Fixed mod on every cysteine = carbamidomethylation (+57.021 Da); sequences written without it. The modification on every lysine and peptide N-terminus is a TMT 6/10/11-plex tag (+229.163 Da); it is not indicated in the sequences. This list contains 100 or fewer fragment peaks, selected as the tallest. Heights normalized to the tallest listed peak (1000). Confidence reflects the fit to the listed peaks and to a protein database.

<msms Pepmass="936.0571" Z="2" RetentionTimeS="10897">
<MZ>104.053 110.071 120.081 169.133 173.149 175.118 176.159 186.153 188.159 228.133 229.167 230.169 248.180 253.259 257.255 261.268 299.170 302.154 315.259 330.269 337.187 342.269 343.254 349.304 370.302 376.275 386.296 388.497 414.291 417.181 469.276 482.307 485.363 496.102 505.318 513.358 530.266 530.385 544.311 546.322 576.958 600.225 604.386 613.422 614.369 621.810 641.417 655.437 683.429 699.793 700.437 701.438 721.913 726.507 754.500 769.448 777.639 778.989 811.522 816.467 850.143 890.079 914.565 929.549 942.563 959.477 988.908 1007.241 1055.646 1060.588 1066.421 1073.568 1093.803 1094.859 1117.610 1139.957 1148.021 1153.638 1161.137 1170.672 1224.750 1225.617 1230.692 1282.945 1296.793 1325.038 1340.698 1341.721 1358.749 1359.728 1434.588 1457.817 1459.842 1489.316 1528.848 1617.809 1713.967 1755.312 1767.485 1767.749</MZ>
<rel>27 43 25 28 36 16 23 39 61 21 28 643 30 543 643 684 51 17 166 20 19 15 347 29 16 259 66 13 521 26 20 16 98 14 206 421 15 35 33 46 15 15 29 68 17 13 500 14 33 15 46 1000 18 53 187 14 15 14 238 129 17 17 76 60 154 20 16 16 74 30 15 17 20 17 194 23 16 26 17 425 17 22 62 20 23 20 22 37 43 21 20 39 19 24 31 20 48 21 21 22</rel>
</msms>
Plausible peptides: {"LAVQLGMLDPVEK": 0.99}
Formula: C79[13C]8H149N17[15N]2O23S; Precursor error: -0.4 ppm; Organism: Mytilus galloprovincialis; Observed mass: 1870.100 Da; Residues whose order the peaks leave open: none
Annotated peaks: imm. M at 104.053 | int VQ at 228.133 | cleaved tag at 230.169 | int AVQ at 299.170 | int LGM at 302.154 | a1 at 315.259 | b1 at 343.254 | y1 at 376.275 | a2 at 386.296 | b2 at 414.291 | int GMLD at 417.181 | a3 at 485.363 | y2 at 505.318 | b3 at 513.358 | y3 at 604.386 | a4 at 613.422 | b4 at 641.417 | y4-H2O at 683.429 | y4 at 701.438 | a5 at 726.507 | b5 at 754.500 | b6 at 811.522 | y5 at 816.467 | a7 at 914.565 | y6 at 929.549 | b7 at 942.563 | b8 at 1055.646 | y7 at 1060.588 | y8 at 1117.610 | b9-NH3 at 1153.638 | b9 at 1170.672 | y9 at 1230.692 | y10-NH3 at 1341.721 | y10 at 1358.749 | y11 at 1457.817 | y12 at 1528.848

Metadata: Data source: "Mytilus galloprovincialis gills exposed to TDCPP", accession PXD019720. The sample originates from Mytilus galloprovincialis. For digestion, trypsin was used. The mass spectrometer was LTQ Orbitrap Elite.